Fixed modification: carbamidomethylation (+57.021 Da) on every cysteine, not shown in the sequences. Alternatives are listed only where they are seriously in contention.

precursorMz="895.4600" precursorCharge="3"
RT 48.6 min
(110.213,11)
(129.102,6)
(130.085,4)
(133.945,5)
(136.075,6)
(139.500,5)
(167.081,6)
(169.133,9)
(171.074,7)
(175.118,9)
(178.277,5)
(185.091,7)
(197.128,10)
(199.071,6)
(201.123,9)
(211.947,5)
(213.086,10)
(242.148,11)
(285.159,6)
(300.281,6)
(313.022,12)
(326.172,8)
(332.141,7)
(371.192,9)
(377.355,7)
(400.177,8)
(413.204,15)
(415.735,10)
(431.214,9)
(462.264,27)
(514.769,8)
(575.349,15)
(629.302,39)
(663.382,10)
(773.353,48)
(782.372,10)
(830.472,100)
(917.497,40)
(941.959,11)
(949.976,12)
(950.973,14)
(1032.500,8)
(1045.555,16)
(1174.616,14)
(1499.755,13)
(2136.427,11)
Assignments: 830.472 [y8], 917.497 [y9], 462.264 [y4], 1045.555 [y10], 413.204 [b4-H2O], 575.349 [y5], 1174.616 [y11], 1499.755 [y14], 949.976 [y18²⁺], 242.148 [int. IQ], 415.735 [y8²⁺], 197.128 [int. PV], 371.192 [int. EIQ], 431.214 [b4], 201.123 [b2], 169.133 [int. PV-CO], 175.118 [y1], 326.172 [int. PVE], 514.769 [y10-NH3²⁺], 185.091 [int. PS], 332.141 [int. TTE], 167.081 [int. PS-H2O]
Peptide matches:
1) VTTEIQLPSQSPVEEQSPASLSSLR with an M+1 precursor (prob. 90%)
PTMs: none | Elemental formula: C114H191N31O43 | Bonds covered: 11 of 24 | Source protein: LIM domain only protein 7 (LMO7, Q8WWI1) | Location: 857-881 | Organism: Homo sapiens

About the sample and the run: The specimen is from Homo sapiens. The digestion used trypsin. Fragmentation by HCD.